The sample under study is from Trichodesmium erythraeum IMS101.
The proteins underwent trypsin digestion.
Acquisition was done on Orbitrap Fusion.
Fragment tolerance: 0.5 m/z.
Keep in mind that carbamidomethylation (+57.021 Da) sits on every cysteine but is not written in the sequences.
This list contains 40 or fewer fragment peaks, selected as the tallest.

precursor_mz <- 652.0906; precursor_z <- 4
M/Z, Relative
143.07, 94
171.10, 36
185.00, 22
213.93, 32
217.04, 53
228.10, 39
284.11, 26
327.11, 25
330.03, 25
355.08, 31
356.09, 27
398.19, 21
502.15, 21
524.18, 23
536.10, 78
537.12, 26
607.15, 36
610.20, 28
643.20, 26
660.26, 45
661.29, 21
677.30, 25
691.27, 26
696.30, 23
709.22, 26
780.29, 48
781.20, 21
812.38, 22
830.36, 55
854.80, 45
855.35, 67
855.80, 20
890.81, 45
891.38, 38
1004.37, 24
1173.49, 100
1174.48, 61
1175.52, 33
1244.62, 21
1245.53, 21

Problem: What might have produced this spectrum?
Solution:
* GISEIVNLAPDDHAPFVGLSAFAHK: 99%

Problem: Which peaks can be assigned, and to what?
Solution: 1173.49 [y11], 143.07 [a2], 855.35 [y16++], 830.36 [y8], 660.26 [y6], 890.81 [y17++], 171.10 [b2], 355.08 [y3], 643.20 [y6-NH3], 691.27 [y13++], 284.11 [y2], 1004.37 [y19++], 696.30 [b7-NH3], 812.38 [y8-H2O or y23+++], 1244.62 [y12], 502.15 [y4], 1245.53 [y12 isotope], 661.29 [y6 isotope]

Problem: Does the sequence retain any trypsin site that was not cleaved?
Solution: Missed sites: 0.